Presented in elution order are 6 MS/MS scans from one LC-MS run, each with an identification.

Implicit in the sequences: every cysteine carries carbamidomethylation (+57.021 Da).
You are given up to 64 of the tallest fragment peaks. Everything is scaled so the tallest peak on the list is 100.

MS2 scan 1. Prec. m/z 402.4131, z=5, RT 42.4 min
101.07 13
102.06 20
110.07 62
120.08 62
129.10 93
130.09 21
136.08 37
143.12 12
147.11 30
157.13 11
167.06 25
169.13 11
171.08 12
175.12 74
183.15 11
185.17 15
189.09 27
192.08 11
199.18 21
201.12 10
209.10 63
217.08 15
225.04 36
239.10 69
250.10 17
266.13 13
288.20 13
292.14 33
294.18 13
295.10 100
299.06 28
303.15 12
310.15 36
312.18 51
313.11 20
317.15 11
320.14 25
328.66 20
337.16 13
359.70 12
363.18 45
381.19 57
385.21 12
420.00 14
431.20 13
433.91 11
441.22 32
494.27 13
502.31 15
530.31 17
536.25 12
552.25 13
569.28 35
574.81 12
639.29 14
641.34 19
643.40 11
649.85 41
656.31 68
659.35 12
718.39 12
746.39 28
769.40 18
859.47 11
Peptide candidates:
1. AHTALSEYRPILSQEHR [0.99]
Fragment annotation:
101.07 13 Imm-Q
102.06 20 Imm-E
110.07 62 Imm-H
120.08 62 ?
129.10 93 ?
130.09 21 ?
136.08 37 Imm-Y
143.12 12 ?
147.11 30 ?
157.13 11 ?
167.06 25 ?
169.13 11 ?
171.08 12 ?
175.12 74 y1
183.15 11 ?
185.17 15 ?
189.09 27 internal SE-CO
192.08 11 ?
199.18 21 ?
201.12 10 internal LS
209.10 63 b2
217.08 15 internal SE
225.04 36 ?
239.10 69 ?
250.10 17 ?
266.13 13 ?
288.20 13 ?
292.14 33 b3-H2O
294.18 13 ?
295.10 100 ?
299.06 28 ?
303.15 12 ?
310.15 36 b3
312.18 51 y2
313.11 20 ?
317.15 11 ?
320.14 25 ?
328.66 20 y5^2+
337.16 13 ?
359.70 12 ?
363.18 45 b4-H2O
381.19 57 b4
385.21 12 y6^2+
420.00 14 ?
431.20 13 ?
433.91 11 ?
441.22 32 y3
494.27 13 b5
502.31 15 ?
530.31 17 internal YRPI
536.25 12 internal SEYR
552.25 13 y4-NH3
569.28 35 y4
574.81 12 ?
639.29 14 y5-NH3
641.34 19 y10-NH3^2+
643.40 11 ?
649.85 41 y10^2+
656.31 68 y5
659.35 12 ?
718.39 12 ?
746.39 28 ?
769.40 18 y6
859.47 11 ?

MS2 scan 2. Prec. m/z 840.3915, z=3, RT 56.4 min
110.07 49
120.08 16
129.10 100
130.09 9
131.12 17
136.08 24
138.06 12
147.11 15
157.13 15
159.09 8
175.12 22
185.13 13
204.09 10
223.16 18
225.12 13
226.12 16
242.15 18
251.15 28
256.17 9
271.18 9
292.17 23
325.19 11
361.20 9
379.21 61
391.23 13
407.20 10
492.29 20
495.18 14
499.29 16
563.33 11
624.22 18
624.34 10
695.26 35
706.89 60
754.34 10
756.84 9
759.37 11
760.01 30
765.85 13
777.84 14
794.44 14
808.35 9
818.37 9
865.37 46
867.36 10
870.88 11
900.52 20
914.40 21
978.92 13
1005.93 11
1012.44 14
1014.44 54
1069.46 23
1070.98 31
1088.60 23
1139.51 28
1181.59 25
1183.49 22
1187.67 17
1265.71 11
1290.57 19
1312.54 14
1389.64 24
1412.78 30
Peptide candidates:
1. LQHLAESWGGKENGFGLAECCR [0.99]
Fragment annotation:
110.07 49 Imm-H
120.08 16 Imm-F
129.10 100 ?
130.09 9 ?
131.12 17 ?
136.08 24 ?
138.06 12 ?
147.11 15 ?
157.13 15 internal LA-CO
159.09 8 Imm-W
175.12 22 y1
185.13 13 internal LA
204.09 10 ?
223.16 18 internal HL-CO
225.12 13 b2-NH3
226.12 16 ?
242.15 18 b2
251.15 28 internal HL
256.17 9 ?
271.18 9 ?
292.17 23 ?
325.19 11 ?
361.20 9 b3-H2O
379.21 61 b3
391.23 13 ?
407.20 10 ?
492.29 20 b4
495.18 14 y3
499.29 16 ?
563.33 11 b5
624.22 18 y4
624.34 10 ?
695.26 35 y5
706.89 60 ?
754.34 10 ?
756.84 9 ?
759.37 11 ?
760.01 30 y20^3+
765.85 13 ?
777.84 14 y14^2+
794.44 14 ?
808.35 9 y6
818.37 9 ?
865.37 46 y7
867.36 10 ?
870.88 11 y15^2+
900.52 20 ?
914.40 21 y16^2+
978.92 13 y17^2+
1005.93 11 y18-NH3^2+
1012.44 14 y8
1014.44 54 y18^2+
1069.46 23 y9
1070.98 31 y19^2+
1088.60 23 ?
1139.51 28 y20^2+
1181.59 25 ?
1183.49 22 ?
1187.67 17 ?
1265.71 11 ?
1290.57 19 ?
1312.54 14 y11
1389.64 24 ?
1412.78 30 ?

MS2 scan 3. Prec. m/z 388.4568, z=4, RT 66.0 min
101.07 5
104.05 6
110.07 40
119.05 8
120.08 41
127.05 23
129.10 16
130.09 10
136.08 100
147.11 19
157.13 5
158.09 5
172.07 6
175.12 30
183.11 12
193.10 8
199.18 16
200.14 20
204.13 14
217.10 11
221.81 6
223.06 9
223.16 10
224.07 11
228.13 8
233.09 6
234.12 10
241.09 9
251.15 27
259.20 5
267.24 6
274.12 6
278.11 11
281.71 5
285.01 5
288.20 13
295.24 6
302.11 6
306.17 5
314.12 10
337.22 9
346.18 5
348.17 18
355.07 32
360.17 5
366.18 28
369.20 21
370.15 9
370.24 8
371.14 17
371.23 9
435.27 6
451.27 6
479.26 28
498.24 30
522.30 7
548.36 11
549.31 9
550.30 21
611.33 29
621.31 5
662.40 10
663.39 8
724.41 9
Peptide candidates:
1. HLDLAYNLLEGHR [0.99]
Fragment annotation:
101.07 5 ?
104.05 6 ?
110.07 40 Imm-H
119.05 8 ?
120.08 41 ?
127.05 23 ?
129.10 16 ?
130.09 10 ?
136.08 100 Imm-Y
147.11 19 ?
157.13 5 ?
158.09 5 y1-NH3
172.07 6 ?
175.12 30 y1
183.11 12 ?
193.10 8 ?
199.18 16 ?
200.14 20 internal NL-CO
204.13 14 ?
217.10 11 ?
221.81 6 ?
223.06 9 ?
223.16 10 a2
224.07 11 ?
228.13 8 internal NL
233.09 6 ?
234.12 10 ?
241.09 9 ?
251.15 27 b2
259.20 5 ?
267.24 6 ?
274.12 6 ?
278.11 11 internal YN
281.71 5 ?
285.01 5 ?
288.20 13 ?
295.24 6 ?
302.11 6 ?
306.17 5 y5^2+
314.12 10 ?
337.22 9 ?
346.18 5 ?
348.17 18 b3-H2O
355.07 32 ?
360.17 5 ?
366.18 28 b3
369.20 21 y3
370.15 9 ?
370.24 8 ?
371.14 17 ?
371.23 9 ?
435.27 6 ?
451.27 6 a4
479.26 28 b4
498.24 30 y4
522.30 7 a5
548.36 11 ?
549.31 9 ?
550.30 21 b5
611.33 29 y5
621.31 5 ?
662.40 10 ?
663.39 8 ?
724.41 9 y6

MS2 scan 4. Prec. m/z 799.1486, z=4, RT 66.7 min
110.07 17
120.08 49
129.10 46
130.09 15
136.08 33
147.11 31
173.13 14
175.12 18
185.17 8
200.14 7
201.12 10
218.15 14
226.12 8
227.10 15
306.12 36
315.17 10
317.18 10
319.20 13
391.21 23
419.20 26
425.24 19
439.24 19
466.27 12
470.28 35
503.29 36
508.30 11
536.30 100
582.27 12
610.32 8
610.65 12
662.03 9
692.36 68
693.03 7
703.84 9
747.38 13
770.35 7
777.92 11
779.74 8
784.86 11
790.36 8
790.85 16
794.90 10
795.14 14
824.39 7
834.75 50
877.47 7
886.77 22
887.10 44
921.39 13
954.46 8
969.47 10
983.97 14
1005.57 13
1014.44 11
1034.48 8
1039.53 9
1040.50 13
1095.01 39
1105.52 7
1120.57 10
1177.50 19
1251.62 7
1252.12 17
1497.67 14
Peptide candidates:
1. REIHPPFKPATGRPEDTFYFDPEFTAK [0.90]
Fragment annotation:
110.07 17 Imm-H
120.08 49 Imm-F
129.10 46 y1-H2O
130.09 15 y1-NH3
136.08 33 Imm-Y
147.11 31 y1
173.13 14 ?
175.12 18 ?
185.17 8 ?
200.14 7 y2-H2O
201.12 10 y2-NH3
218.15 14 y2
226.12 8 ?
227.10 15 internal PE
306.12 36 ?
315.17 10 ?
317.18 10 b5^2+
319.20 13 y3
391.21 23 ?
419.20 26 ?
425.24 19 ?
439.24 19 b7^2+
466.27 12 y4
470.28 35 internal PPFK
503.29 36 b8^2+
508.30 11 a4
536.30 100 b4
582.27 12 ?
610.32 8 b16^3+
610.65 12 b16^3+ iso1
662.03 9 ?
692.36 68 y6
693.03 7 b18^3+
703.84 9 ?
747.38 13 b19^3+
770.35 7 ?
777.92 11 ?
779.74 8 ?
784.86 11 ?
790.36 8 y7-NH3
790.85 16 ?
794.90 10 precursor-NH3^4+
795.14 14 precursor-NH3^4+ iso1
824.39 7 ?
834.75 50 b21^3+
877.47 7 b7
886.77 22 y23^3+
887.10 44 y23^3+ iso1
921.39 13 ?
954.46 8 y8
969.47 10 ?
983.97 14 ?
1005.57 13 b8
1014.44 11 ?
1034.48 8 ?
1039.53 9 ?
1040.50 13 ?
1095.01 39 y19^2+
1105.52 7 ?
1120.57 10 b19^2+
1177.50 19 ?
1251.62 7 b21^2+
1252.12 17 b21^2+ iso1
1497.67 14 ?

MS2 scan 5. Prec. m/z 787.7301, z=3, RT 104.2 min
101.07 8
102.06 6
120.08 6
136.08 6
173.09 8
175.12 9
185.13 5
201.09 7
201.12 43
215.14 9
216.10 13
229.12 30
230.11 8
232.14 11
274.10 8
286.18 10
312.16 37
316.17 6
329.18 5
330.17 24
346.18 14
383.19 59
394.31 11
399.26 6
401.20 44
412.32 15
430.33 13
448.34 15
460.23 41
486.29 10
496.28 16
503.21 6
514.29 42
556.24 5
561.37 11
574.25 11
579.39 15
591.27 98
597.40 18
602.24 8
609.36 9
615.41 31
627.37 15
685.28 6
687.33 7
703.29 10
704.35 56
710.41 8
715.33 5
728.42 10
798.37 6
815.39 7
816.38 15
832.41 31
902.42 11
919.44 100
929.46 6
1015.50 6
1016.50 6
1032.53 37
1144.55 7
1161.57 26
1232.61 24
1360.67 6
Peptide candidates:
1. DLTALLTGDTQAEISQIMNNGR [0.99]
Fragment annotation:
101.07 8 Imm-Q
102.06 6 Imm-E
120.08 6 ?
136.08 6 ?
173.09 8 internal TA
175.12 9 y1
185.13 5 internal AL
201.09 7 internal AE
201.12 43 a2
215.14 9 internal LT
216.10 13 internal SQ
229.12 30 b2
230.11 8 internal TQ
232.14 11 y2
274.10 8 internal TGD
286.18 10 internal LTA
312.16 37 b3-H2O
316.17 6 ?
329.18 5 internal ISQ
330.17 24 b3
346.18 14 y3
383.19 59 b4-H2O
394.31 11 ?
399.26 6 internal LTAL
401.20 44 b4
412.32 15 ?
430.33 13 ?
448.34 15 ?
460.23 41 y4
486.29 10 a5
496.28 16 b5-H2O
503.21 6 ?
514.29 42 b5
556.24 5 ?
561.37 11 ?
574.25 11 y5-NH3
579.39 15 ?
591.27 98 y5
597.40 18 ?
602.24 8 ?
609.36 9 b6-H2O
615.41 31 ?
627.37 15 b6
685.28 6 ?
687.33 7 y6-NH3
703.29 10 ?
704.35 56 y6
710.41 8 b7-H2O
715.33 5 ?
728.42 10 b7
798.37 6 ?
815.39 7 y7-NH3
816.38 15 ?
832.41 31 y7
902.42 11 y8-NH3
919.44 100 y8
929.46 6 ?
1015.50 6 y9-NH3
1016.50 6 ?
1032.53 37 y9
1144.55 7 y10-NH3
1161.57 26 y10
1232.61 24 y11
1360.67 6 y12

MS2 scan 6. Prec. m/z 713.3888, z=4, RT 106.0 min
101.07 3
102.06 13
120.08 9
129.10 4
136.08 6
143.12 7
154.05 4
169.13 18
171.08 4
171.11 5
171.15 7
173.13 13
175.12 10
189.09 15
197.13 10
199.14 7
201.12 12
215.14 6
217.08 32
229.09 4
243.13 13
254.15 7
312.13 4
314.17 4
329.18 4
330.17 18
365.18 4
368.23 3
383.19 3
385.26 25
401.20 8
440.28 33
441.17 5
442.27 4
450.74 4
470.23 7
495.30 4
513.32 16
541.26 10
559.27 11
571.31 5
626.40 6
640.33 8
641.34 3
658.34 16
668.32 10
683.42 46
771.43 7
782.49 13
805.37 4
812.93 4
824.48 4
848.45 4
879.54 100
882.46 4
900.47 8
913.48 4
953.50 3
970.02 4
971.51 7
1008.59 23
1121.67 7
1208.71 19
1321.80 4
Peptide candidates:
1. SELASAVLEAVENNTLSIEPVGLQPIR at M+1 [0.90]
Fragment annotation:
101.07 3 Imm-Q
102.06 13 Imm-E
120.08 9 ?
129.10 4 ?
136.08 6 ?
143.12 7 internal AV-CO
154.05 4 ?
169.13 18 internal PV-CO
171.08 4 ?
171.11 5 internal AV
171.15 7 ?
173.13 13 internal LS-CO
175.12 10 y1
189.09 15 a2
197.13 10 internal PV
199.14 7 ?
201.12 12 internal LS
215.14 6 internal TL
217.08 32 b2
229.09 4 internal NN
243.13 13 internal EL
254.15 7 internal PVG
312.13 4 ?
314.17 4 internal ELA
329.18 4 internal NTL
330.17 18 b3
365.18 4 ?
368.23 3 y3-NH3
383.19 3 b4-H2O
385.26 25 y3
401.20 8 b4
440.28 33 y8^2+
441.17 5 ?
442.27 4 ?
450.74 4 ?
470.23 7 b5-H2O
495.30 4 internal PVGLQ
513.32 16 y4
541.26 10 b6-H2O
559.27 11 b6
571.31 5 ?
626.40 6 y5
640.33 8 b7-H2O
641.34 3 ?
658.34 16 b7
668.32 10 ?
683.42 46 y6
771.43 7 b8
782.49 13 y7
805.37 4 ?
812.93 4 ?
824.48 4 ?
848.45 4 ?
879.54 100 y8
882.46 4 b9-H2O
900.47 8 b9
913.48 4 ?
953.50 3 b10-H2O
970.02 4 ?
971.51 7 b10
1008.59 23 y9
1121.67 7 y10
1208.71 19 y11
1321.80 4 y12

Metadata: The specimen is from Homo sapiens. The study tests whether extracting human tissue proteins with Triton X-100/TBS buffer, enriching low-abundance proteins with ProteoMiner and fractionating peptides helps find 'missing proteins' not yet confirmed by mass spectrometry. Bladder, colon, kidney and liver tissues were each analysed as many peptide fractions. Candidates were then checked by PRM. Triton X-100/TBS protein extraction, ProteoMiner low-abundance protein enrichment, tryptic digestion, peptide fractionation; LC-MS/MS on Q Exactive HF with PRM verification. Recorded for this sample: material: bladder tissue; method: LC-MS/MS, Q Exactive HF. Digestion protease: trypsin. Fragmentation was carried out by HCD.